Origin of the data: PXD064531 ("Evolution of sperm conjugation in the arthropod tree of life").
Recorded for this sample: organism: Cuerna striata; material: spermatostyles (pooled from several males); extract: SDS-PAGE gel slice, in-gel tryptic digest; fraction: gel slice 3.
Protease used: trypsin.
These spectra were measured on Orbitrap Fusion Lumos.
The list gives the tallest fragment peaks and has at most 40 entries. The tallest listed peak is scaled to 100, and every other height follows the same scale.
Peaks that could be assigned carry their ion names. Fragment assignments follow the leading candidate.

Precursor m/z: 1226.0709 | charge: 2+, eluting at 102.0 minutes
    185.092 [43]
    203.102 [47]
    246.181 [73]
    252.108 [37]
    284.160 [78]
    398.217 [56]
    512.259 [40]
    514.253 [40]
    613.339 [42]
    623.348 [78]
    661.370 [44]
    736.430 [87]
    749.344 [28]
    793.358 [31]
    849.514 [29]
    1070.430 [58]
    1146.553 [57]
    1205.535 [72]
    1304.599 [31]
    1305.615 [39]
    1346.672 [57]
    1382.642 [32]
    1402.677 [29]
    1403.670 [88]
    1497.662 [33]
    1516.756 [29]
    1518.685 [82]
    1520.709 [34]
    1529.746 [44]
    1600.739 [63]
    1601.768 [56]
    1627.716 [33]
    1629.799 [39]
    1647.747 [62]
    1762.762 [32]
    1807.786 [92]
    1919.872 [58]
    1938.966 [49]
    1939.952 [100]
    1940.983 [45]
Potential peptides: no reliable match
Observed mass: 2450.127 Da